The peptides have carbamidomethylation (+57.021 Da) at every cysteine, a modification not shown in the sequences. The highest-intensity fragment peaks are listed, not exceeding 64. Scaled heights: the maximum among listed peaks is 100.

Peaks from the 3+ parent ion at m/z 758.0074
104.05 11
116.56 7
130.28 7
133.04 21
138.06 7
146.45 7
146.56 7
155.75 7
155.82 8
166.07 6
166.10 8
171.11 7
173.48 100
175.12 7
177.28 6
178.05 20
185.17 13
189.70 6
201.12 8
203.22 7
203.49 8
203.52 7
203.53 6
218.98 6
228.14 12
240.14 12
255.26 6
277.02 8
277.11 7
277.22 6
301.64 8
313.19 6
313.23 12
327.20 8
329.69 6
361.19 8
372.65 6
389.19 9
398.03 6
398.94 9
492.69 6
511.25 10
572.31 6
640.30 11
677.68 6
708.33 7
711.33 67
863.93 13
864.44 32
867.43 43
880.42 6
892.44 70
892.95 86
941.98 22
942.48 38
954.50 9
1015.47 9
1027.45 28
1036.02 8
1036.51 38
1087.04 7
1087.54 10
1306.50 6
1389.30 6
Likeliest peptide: IGGIVANNASGMCCGVAENSYK
Estimated probability: 90%
Modifications: only the fixed ones
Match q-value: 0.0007
Organism: Nitratidesulfovibrio vulgaris
Stretches of unproven order: I1-G2, I4-G11, M12-C13, G15-V16, N19-K22
Explained peaks: 511.25 -> y4, 640.30 -> y5, 711.33 -> y6, 867.43 -> y8, 1027.45 -> y9, 171.11 -> b2, 228.14 -> b3, 954.50 -> b11, 327.20 -> GGIV internal, 104.05 -> M immonium, 133.04 -> C(cam) immonium

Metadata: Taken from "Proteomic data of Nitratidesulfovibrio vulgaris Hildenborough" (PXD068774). Sample origin: Nitratidesulfovibrio vulgaris str. Hildenborough. Recorded for this sample: strain: Hildenborough DSM 644; material: whole cell pellet; treatment: no sulfamethoxazole; dose: 0 µM; medium: hydrogen, acetate, sulfate; time: day 31, late stationary phase; extract: tryptic digest of crude extract. Protein cleavage by trypsin. Instrument used: Orbitrap Fusion. Fragmentation used: HCD.